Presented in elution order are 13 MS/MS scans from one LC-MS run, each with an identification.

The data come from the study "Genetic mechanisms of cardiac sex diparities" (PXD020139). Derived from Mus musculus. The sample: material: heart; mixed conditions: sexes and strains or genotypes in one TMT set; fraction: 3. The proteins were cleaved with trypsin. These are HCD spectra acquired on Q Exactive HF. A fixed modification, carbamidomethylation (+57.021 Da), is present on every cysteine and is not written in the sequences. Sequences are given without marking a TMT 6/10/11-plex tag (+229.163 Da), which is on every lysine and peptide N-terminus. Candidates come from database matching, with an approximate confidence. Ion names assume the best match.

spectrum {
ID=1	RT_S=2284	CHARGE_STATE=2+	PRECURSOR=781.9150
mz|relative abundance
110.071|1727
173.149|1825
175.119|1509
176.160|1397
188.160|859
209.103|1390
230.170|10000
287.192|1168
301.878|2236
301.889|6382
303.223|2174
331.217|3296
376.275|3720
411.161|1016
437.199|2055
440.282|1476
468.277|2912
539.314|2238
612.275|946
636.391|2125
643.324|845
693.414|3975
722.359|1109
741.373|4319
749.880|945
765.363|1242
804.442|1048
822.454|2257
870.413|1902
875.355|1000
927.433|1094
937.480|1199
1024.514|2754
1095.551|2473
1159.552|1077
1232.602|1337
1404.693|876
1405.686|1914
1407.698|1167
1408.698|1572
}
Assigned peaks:
- 376.275: y1 +K
- 636.391: y3 +PY
- 693.414: y4 +G
- 822.454: y5 +E
- 937.480: y6 +D
- 1024.514: y7 +S
- 1095.551: y8 +A
- 1232.602: y9 +H
- 331.217: b1 +T
- 468.277: b2 +H
- 539.314: b3 +A
- 741.373: b5 +SD
- 870.413: b6 +E
- 927.433: b7 +G
- 804.442: y5-18
- 303.223: a1
- 440.282: a2
- 209.103: int. HA
- 411.161: int. HASD
- 110.071: immonium H
- 230.170: intact tag
Possible sequences:
1. THASDEGPYK (prob. 99%)
Mass error: +0.8 ppm
Protein match: Titin (Ttn, A2ASS6)
Precursor neutral mass: 1561.815 Da

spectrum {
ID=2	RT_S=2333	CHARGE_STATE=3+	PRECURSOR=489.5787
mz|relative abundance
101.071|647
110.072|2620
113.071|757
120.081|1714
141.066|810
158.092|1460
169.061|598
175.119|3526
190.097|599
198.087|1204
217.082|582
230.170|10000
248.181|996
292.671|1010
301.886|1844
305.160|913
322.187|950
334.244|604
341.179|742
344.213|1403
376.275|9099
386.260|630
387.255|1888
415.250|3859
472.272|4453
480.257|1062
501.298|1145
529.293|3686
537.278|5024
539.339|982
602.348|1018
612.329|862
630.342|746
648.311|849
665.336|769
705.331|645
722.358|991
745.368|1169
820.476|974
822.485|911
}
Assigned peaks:
- 175.119: y1 +R
- 322.187: y2 +F
- 480.257: y4 +GT
- 537.278: y5 +G
- 665.336: y6 +Q
- 722.358: y7 +G
- 344.213: b2 +GG
- 415.250: b3 +A
- 472.272: b4 +G
- 529.293: b5 +G
- 630.342: b6 +T
- 745.368: b7 +D
- 158.092: y1-17
- 305.160: y2-17
- 648.311: y6-17
- 705.331: y7-17
- 612.329: b6-18
- 387.255: a3
- 501.298: a5
- 602.348: a6
- 217.082: int. TD
- 101.071: immonium Q
- 120.081: immonium F
- 230.170: intact tag
Possible sequences:
1. GGAGGTDGQGGTFR (prob. 99%)
Mass error: +2.1 ppm
Protein match: DnaJ homolog subfamily B member 4 (Dnajb4, Q9D832)
Precursor neutral mass: 1465.714 Da

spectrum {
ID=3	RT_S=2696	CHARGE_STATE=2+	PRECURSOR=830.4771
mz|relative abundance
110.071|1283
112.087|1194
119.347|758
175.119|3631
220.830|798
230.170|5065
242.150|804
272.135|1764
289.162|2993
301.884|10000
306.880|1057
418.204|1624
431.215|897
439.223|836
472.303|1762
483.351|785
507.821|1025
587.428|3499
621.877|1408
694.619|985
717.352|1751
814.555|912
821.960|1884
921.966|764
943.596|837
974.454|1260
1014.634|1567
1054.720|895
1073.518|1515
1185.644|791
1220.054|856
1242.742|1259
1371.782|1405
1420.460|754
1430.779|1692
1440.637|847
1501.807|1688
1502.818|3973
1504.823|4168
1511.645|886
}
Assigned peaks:
- 175.119: y1 +R
- 289.162: y2 +N
- 418.204: y3 +E
- 717.352: y6 +AVE
- 974.454: y8 +QE
- 1073.518: y9 +V
- 587.428: b1 +K
- 814.555: b3 +VQ
- 943.596: b4 +E
- 1014.634: b5 +A
- 507.821: b5(2+)
- 1242.742: b7 +VE
- 621.877: b7(2+)
- 1371.782: b8 +E
- 272.135: y2-17
- 821.960: prec-17(2+)
- 112.087: immonium R-17
- 230.170: intact tag
Possible sequences:
1. KVQEAVEENR (prob. 99%)
Mass error: +2.4 ppm
Protein match: Glycerol kinase (Gk, Q64516)
Precursor neutral mass: 1658.940 Da

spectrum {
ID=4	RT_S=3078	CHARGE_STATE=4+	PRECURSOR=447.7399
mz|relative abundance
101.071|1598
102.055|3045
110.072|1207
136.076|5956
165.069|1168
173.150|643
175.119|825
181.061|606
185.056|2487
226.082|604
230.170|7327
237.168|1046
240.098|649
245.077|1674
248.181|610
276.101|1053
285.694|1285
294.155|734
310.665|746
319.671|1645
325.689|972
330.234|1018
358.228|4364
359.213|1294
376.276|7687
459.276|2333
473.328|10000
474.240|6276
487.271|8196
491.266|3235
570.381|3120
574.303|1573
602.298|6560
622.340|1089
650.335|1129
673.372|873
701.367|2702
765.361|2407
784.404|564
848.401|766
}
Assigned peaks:
- 376.276: y1 +K
- 473.328: y2 +P
- 237.168: y2(2+)
- 570.381: y3 +P
- 285.694: y3(2+)
- 359.213: b1 +E
- 474.240: b2 +D
- 602.298: b3 +Q
- 701.367: b4 +V
- 848.401: b5 +M(+15.99)
- 784.404: b5-64
- 574.303: a3
- 673.372: a4
- 276.101: int. M(+15.99)Q
- 101.071: immonium Q
- 102.055: immonium E
- 230.170: intact tag
Possible sequences:
1. EDQVM(+15.99)QQNPPK (prob. 99%)
Mass error: +0.9 ppm
Precursor neutral mass: 1786.930 Da

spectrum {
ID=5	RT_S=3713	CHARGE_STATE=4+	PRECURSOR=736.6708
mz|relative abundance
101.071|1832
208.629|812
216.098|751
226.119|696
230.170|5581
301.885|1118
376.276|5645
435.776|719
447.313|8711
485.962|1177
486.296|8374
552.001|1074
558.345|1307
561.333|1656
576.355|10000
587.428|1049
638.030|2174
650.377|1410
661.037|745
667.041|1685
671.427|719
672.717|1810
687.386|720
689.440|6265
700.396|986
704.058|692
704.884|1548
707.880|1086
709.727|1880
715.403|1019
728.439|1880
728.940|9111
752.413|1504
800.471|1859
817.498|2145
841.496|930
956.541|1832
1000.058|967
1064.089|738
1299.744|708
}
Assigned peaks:
- 376.276: y1 +K
- 447.313: y2 +A
- 576.355: y3 +E
- 689.440: y4 +L
- 817.498: y5 +Q
- 587.428: b1 +K
- 435.776: b4(2+) +GPE
- 671.427: b6(2+) +NK
- 728.940: b7(2+) +D
- 486.296: b7(3+)
- 841.496: b9(2+) +PQ
- 561.333: b9(3+)
- 956.541: b11(2+) +TE
- 638.030: b11(3+)
- 1000.058: b12(2+) +S
- 667.041: b12(3+)
- 1064.089: b13(2+) +Q
- 709.727: b13(3+)
- 752.413: b14(3+) +Q
- 558.345: y3-18
- 800.471: y5-17
- 216.098: int. SQ
- 226.119: int. PQ
- 101.071: immonium Q
- 230.170: intact tag
Possible sequences:
1. KGPENKDPQTESQQLEAK (prob. 99%)
Mass error: +1.9 ppm
Protein match: BAG family molecular chaperone regulator 3 (Bag3, Q9JLV1)
Precursor neutral mass: 2942.654 Da

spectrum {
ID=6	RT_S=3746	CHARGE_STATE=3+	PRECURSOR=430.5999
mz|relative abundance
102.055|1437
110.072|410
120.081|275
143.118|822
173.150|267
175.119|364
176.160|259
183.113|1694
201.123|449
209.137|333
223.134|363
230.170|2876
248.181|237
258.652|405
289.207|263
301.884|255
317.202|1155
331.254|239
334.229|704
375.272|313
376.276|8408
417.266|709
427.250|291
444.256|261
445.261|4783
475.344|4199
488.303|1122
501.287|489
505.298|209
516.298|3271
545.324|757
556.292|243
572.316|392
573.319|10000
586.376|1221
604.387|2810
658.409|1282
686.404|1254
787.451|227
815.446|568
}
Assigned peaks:
- 376.276: y1 +K
- 475.344: y2 +V
- 604.387: y3 +E
- 317.202: b1 +S
- 445.261: b2 +Q
- 516.298: b3 +A
- 573.319: b4 +G
- 686.404: b5 +I
- 815.446: b6 +E
- 586.376: y3-18
- 427.250: b2-18
- 556.292: b4-17
- 289.207: a1
- 417.266: a2
- 488.303: a3
- 545.324: a4
- 658.409: a5
- 787.451: a6
- 102.055: immonium E
- 230.170: intact tag
Possible sequences:
1. SQAGIEVK (prob. 99%)
Mass error: +1.7 ppm
Protein match: Titin (Ttn, A2ASS6)
Precursor neutral mass: 1288.778 Da

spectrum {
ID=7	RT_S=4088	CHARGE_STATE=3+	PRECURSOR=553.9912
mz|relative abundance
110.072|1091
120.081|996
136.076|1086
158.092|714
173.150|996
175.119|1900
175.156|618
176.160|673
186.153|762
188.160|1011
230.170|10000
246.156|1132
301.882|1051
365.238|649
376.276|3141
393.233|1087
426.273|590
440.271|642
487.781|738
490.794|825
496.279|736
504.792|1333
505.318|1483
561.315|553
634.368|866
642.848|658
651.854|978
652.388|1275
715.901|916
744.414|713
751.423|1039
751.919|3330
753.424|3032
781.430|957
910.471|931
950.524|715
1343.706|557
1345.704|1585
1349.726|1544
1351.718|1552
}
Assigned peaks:
- 376.276: y1 +K
- 505.318: y2 +E
- 652.388: y3 +F
- 781.430: y4 +E
- 910.471: y5 +E
- 634.368: y6(2+) +K
- 393.233: b1 +Y
- 440.271: b3(2+) +KE
- 504.792: b4(2+) +E
- 642.848: b6(2+) +FE
- 496.279: b4-17(2+)
- 365.238: a1
- 120.081: immonium F
- 136.076: immonium Y
- 230.170: intact tag
Possible sequences:
1. YKEEFEK (prob. 99%)
Mass error: +1.8 ppm
Protein match: LIM and SH3 domain protein 1 (Lasp1, Q61792)
Precursor neutral mass: 1658.952 Da

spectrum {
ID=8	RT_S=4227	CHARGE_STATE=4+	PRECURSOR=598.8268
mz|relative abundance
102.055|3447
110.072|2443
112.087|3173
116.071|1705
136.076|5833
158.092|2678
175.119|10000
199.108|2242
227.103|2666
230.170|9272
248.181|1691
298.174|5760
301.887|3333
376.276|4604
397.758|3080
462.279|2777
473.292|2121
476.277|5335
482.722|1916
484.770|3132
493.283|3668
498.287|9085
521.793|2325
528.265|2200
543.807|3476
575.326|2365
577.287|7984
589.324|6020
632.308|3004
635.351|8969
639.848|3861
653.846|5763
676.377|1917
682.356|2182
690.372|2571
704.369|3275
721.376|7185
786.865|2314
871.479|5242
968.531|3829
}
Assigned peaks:
- 175.119: y1 +R
- 635.351: y5
- 493.283: y8(2+) +PPR
- 543.807: y9(2+) +T
- 721.376: y12(2+) +PEE
- 476.277: b6(2+)
- 589.324: b8(2+) +PE
- 653.846: b9(2+) +E
- 704.369: b10(2+) +T
- 158.092: y1-17
- 871.479: y7-17
- 968.531: y8-17
- 484.770: y8-17(2+)
- 498.287: b2-17
- 298.174: b3-17(2+)
- 199.108: int. TP
- 227.103: int. EP
- 102.055: immonium E
- 112.087: immonium R-17
- 136.076: immonium Y
- 230.170: intact tag
Possible sequences:
1. ERPPIEPEETPPRPSLYR (prob. 90%)
Mass error: +1.3 ppm
Protein match: Acylglycerol kinase, mitochondrial (Agk, Q9ESW4)
Precursor neutral mass: 2391.278 Da

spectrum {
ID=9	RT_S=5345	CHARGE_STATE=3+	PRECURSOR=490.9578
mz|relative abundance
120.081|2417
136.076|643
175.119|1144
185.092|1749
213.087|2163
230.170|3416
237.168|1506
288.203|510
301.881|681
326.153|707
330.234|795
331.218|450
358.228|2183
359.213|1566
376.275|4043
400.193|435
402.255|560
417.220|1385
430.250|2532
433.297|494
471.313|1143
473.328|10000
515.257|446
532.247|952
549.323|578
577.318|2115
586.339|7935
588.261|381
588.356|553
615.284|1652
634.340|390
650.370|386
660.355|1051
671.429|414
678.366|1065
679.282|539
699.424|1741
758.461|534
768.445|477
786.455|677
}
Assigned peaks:
- 376.275: y1 +K
- 473.328: y2 +P
- 237.168: y2(2+)
- 588.356: y3 +D
- 358.228: b1 +Q
- 471.313: b2 +L
- 586.339: b3 +D
- 699.424: b4 +L
- 786.455: b5 +S
- 768.445: b5-18
- 330.234: a1
- 671.429: a4
- 758.461: a5
- 185.092: int. SP
- 213.087: int. PD
- 230.170: intact tag
Possible sequences:
1. QLDLSPDPK (prob. 99%)
Mass error: +1.4 ppm
Protein match: Collagen alpha-3(VI) chain (Col6a3, E9PWQ3)
Precursor neutral mass: 1469.852 Da
Probably co-isolated: EAFTIM(+15.99)DQNR, 3+, precursor 490.58. Ions: y1 175.119, y3 417.220, b2 430.250, y4 532.247, b3 577.318, b4 678.366, y5 679.282

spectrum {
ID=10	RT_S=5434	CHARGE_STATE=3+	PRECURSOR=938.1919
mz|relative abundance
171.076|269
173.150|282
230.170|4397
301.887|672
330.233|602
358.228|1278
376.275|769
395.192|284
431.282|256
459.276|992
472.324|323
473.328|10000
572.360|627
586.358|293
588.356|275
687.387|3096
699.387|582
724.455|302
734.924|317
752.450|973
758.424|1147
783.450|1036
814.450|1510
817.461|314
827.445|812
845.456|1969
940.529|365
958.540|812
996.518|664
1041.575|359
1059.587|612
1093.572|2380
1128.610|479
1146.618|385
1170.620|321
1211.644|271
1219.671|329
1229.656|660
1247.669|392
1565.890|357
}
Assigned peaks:
- 376.275: y1 +K
- 473.328: y2 +P
- 588.356: y3 +D
- 814.450: y5 +PE
- 586.358: y6(2+) +K
- 734.924: y9(2+) +PAE
- 1565.890: y10 +P
- 783.450: y10(2+)
- 358.228: b1 +Q
- 459.276: b2 +T
- 572.360: b3 +L
- 687.387: b4 +D
- 758.424: b5 +A
- 845.456: b6 +S
- 958.540: b7 +L
- 1059.587: b8 +T
- 1146.618: b9 +S
- 1247.669: b10 +T
- 1170.620: b18(2+)
- 699.387: y4-18
- 827.445: b6-18
- 940.529: b7-18
- 1041.575: b8-18
- 1128.610: b9-18
- 1229.656: b10-18
- 330.233: a1
- 431.282: a2
- 817.461: a6
- 1219.671: a10
- 395.192: int. PPAE
- 752.450: int. PPAEK
- 230.170: intact tag
Possible sequences:
1. QTLDASLTSTPPAEKPEDPK (prob. 99%)
Mass error: +2.3 ppm
Protein match: Mitochondrial potassium channel ATP-binding subunit (Abcb8, Q9CXJ4)
Precursor neutral mass: 2811.554 Da

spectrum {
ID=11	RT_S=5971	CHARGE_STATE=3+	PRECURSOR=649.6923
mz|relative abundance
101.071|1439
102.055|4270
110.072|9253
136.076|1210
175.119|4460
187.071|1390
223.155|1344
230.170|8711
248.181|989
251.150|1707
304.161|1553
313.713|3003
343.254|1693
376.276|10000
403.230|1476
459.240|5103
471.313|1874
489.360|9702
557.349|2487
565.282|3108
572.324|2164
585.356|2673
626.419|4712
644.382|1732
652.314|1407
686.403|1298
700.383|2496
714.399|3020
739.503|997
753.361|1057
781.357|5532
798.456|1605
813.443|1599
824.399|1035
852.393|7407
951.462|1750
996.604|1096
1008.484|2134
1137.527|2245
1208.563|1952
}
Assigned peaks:
- 376.276: y1 +K
- 489.360: y2 +L
- 626.419: y3 +H
- 313.713: y3(2+)
- 739.503: y4 +L
- 996.604: y7 +GEA
- 565.282: b3 +YGD
- 652.314: b4 +S
- 781.357: b5 +E
- 852.393: b6 +A
- 951.462: b7 +V
- 1008.484: b8 +G
- 1137.527: b9 +E
- 1208.563: b10 +A
- 753.361: a5
- 824.399: a6
- 187.071: int. GE
- 223.155: int. LH-28
- 251.150: int. LH
- 102.055: immonium E
- 110.072: immonium H
- 136.076: immonium Y
- 230.170: intact tag
Possible sequences:
1. YGDSEAVGEALHLK (prob. 99%)
Mass error: +1.8 ppm
Protein match: SURP and G-patch domain-containing protein 2 (Sugp2, Q8CH09)
Precursor neutral mass: 1946.055 Da

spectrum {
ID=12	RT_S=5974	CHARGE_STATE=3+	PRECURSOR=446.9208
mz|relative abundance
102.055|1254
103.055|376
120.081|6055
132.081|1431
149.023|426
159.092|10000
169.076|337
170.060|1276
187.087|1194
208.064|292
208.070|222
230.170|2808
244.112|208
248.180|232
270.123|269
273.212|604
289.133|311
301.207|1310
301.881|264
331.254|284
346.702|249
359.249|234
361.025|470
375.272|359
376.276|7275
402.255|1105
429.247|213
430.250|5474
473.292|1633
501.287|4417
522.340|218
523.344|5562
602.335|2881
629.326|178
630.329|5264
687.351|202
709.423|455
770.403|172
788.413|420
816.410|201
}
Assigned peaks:
- 376.276: y1 +K
- 523.344: y2 +F
- 709.423: y3 +W
- 301.207: b1 +A
- 430.250: b2 +E
- 501.287: b3 +A
- 630.329: b4 +E
- 816.410: b5 +W
- 359.249: y1-17
- 346.702: y3-17(2+)
- 273.212: a1
- 402.255: a2
- 473.292: a3
- 602.335: a4
- 788.413: a5
- 102.055: immonium E
- 120.081: immonium F
- 159.092: immonium W
- 230.170: intact tag
Possible sequences:
1. AEAEWFK (prob. 99%)
Mass error: +1.5 ppm
Protein match: Titin (Ttn, A2ASS6)
Precursor neutral mass: 1337.741 Da

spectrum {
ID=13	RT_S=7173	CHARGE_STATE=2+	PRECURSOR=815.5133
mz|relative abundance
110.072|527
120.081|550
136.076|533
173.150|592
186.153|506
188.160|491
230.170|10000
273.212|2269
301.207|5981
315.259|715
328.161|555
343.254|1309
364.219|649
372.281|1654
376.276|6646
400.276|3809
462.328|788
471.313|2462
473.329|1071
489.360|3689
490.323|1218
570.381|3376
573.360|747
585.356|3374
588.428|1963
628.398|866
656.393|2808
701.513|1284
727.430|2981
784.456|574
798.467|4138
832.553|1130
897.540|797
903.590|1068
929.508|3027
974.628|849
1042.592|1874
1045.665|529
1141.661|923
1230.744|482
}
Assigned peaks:
- 376.276: y1 +K
- 489.360: y2 +L
- 588.428: y3 +V
- 701.513: y4 +L
- 832.553: y5 +M
- 903.590: y6 +A
- 974.628: y7 +A
- 1045.665: y8 +A
- 1230.744: y10 +AN
- 301.207: b1 +A
- 400.276: b2 +V
- 471.313: b3 +A
- 585.356: b4 +N
- 656.393: b5 +A
- 727.430: b6 +A
- 798.467: b7 +A
- 929.508: b8 +M
- 1042.592: b9 +L
- 1141.661: b10 +V
- 273.212: a1
- 372.281: a2
- 628.398: a5
- 328.161: int. ANAA
- 230.170: intact tag
Possible sequences:
1. AVANAAAMLVLK (prob. 99%)
Mass error: +4.1 ppm
Protein match: Talin-2 (Tln2, Q71LX4)
Precursor neutral mass: 1629.012 Da